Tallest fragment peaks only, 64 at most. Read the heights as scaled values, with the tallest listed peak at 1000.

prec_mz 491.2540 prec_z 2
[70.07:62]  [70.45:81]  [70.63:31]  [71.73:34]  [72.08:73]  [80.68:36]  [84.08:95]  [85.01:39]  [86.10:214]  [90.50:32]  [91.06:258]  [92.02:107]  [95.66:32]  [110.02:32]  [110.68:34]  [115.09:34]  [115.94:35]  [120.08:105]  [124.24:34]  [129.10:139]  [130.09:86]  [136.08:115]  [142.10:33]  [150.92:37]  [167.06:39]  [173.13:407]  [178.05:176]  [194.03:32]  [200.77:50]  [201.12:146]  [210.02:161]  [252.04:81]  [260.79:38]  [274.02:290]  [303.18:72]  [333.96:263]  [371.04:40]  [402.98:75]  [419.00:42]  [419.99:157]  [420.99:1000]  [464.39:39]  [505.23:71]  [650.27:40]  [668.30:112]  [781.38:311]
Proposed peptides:
* TVIYSDQR (prob. 98%)
PTMs: none; Calculated mass: 980.4927 Da; Mass error: +0.8 ppm; Bond coverage: 4 of 7; From protein: Ribonuclease R (rnr, A0A1M5HMR3); Protein's organism: Flavobacterium johnsoniae; Stretches of unproven order: T1-V2, S5-D6, Q7-R8
Labelled peaks:
[70.07:62][?]  [70.45:81][?]  [70.63:31][?]  [71.73:34][?]  [72.08:73][immonium V]  [80.68:36][?]  [84.08:95][?]  [85.01:39][?]  [86.10:214][immonium L/I]  [90.50:32][?]  [91.06:258][?]  [92.02:107][?]  [95.66:32][?]  [110.02:32][?]  [110.68:34][?]  [115.09:34][?]  [115.94:35][?]  [120.08:105][?]  [124.24:34][?]  [129.10:139][?]  [130.09:86][?]  [136.08:115][immonium Y]  [142.10:33][?]  [150.92:37][?]  [167.06:39][?]  [173.13:407][a2]  [178.05:176][?]  [194.03:32][?]  [200.77:50][?]  [201.12:146][b2]  [210.02:161][?]  [252.04:81][?]  [260.79:38][?]  [274.02:290][?]  [303.18:72][y2]  [333.96:263][?]  [371.04:40][?]  [402.98:75][?]  [419.00:42][?]  [419.99:157][?]  [420.99:1000][?]  [464.39:39][?]  [505.23:71][y4]  [650.27:40][?]  [668.30:112][y5]  [781.38:311][y6]

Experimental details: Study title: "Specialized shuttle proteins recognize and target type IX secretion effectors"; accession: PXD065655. The sample was taken from Flavobacterium johnsoniae. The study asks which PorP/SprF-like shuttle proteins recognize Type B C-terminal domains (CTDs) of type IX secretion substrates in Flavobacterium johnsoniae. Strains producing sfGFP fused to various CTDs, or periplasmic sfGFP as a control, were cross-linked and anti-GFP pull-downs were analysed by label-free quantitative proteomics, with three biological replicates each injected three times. Experimental condition: strain: CJ1827 (streptomycin-resistant derivative of ATCC 17061); material: cell lysate; medium: Casitone Yeast Extract (CYE); extract: anti-GFP co-immunoprecipitation after DSSO cross-linking. enzyme=trypsin. The instrument was Q Exactive Plus. Note that fragments of known charge are reported as if singly charged.